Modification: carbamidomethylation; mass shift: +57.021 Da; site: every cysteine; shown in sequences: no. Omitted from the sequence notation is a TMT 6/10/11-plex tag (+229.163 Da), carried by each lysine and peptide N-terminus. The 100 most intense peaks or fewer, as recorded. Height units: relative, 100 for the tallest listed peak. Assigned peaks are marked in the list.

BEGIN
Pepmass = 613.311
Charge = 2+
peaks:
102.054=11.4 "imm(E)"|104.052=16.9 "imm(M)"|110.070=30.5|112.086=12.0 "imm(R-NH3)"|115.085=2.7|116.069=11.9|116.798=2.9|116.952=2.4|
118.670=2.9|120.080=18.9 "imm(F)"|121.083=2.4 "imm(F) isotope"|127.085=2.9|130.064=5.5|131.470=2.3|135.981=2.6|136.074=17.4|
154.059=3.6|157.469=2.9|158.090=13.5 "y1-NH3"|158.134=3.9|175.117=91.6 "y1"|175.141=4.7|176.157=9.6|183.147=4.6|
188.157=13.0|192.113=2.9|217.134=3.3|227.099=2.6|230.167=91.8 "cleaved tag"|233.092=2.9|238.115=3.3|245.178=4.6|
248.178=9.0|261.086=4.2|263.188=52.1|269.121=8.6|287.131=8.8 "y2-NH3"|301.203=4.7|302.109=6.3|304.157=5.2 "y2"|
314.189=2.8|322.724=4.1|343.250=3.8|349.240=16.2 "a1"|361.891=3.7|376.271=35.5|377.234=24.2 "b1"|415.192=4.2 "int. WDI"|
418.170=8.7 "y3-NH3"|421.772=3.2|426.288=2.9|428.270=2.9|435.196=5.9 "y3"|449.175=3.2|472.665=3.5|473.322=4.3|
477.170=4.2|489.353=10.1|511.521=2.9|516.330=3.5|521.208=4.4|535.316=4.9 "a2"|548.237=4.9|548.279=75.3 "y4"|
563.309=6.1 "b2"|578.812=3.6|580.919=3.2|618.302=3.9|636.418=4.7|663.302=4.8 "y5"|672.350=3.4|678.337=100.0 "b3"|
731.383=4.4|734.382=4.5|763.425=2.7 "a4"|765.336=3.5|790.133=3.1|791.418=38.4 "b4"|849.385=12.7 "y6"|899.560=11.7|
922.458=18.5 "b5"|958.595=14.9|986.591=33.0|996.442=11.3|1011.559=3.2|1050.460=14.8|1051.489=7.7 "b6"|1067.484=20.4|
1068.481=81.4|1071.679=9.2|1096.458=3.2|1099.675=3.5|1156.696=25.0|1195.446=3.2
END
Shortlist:
1. FWDIMER	99%
Mods: only the fixed ones; Monoisotopic mass: 1224.6164 Da; Share of listed intensity explained: 50%; Protein match: glutathione transferase (NEMVEDRAFT_v1g236609, A7RT47); Taxon: Nematostella vectensis

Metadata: This one is from Nematostella vectensis. Recorded for this sample: material: decellularized mesoglea (extracellular matrix). The protease here was trypsin. Spectra from Q Exactive.